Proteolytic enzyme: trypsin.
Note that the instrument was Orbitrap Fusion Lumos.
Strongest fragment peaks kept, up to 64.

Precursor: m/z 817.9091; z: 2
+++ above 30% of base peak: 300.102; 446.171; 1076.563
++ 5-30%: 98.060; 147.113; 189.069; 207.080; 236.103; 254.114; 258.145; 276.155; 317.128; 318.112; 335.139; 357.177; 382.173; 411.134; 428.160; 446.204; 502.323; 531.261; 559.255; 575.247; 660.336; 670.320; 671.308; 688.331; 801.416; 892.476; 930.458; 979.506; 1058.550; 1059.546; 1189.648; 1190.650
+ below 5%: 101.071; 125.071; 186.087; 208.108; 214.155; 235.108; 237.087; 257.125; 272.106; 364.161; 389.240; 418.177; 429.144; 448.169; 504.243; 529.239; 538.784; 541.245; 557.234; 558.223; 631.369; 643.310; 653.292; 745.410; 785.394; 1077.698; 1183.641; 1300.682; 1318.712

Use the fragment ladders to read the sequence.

In neutral form, the 2+ precursor at m/z 817.9091 has a mass of 1633.804 Da.

y ions in order from the C-terminus, measured from water plus a proton (19.018):
y1 147.113: +128.095 = K
y2 276.155: +129.042 = E
y3 389.240: +113.085 = L/I
y4 502.323: +113.083 = L/I
y5 631.369: +129.046 = E
y6 745.410: +114.041 = N
y7 892.476: +147.066 = F
y8 979.506: +87.030 = S
y9 1076.563: +97.057 = P
y10 1189.648: +113.085 = L/I
Remainder from the last y ion to MH+: 445.16 = unidentified residues

From the N-terminus, the b series, with one proton (1.007) as its origin:
b2 318.112: +317.105 = perhaps M + W (order unknown)
b3 446.171: +128.059 = Q
b4 559.255: +113.084 = L/I

Partial sequence: [317.105 Da]QLPSFNELLEK. L is written for L/I.

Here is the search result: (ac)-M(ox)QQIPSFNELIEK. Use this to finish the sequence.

317.105: (ac)-M(ox)Q, 317.105 by calculation
Calculated mass 1633.802 Da; observed 1633.804 Da.

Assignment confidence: secure
Assigned peaks:
ion	m/z
immonium Q	101.071
y1+	147.113
SF internal	235.108
b2-CH4SO+	254.114
QQ internal	257.125
y2-H2O+	258.145
y2+	276.155
b2-H2O+	300.102
b2+	318.112
NEL internal	357.177
b3-CH4SO+	382.173
y3+	389.240
a3+	418.177
b3-H2O+	428.160
b3-NH3+	429.144
b3+	446.171
PSFN internal	446.204
y4+	502.323
FNEL internal	504.243
a4+	531.261
y9++	538.784
b4-H2O+	541.245
b4+	559.255
PSFNE internal	575.247
y5+	631.369
PSFNEL internal	688.331
y6+	745.410
y7+	892.476
y8+	979.506
y9-H2O+	1058.550
y9-NH3+	1059.546
y9+	1076.563
y10+	1189.648
y10+ 13C	1190.650
y11-NH3+	1300.682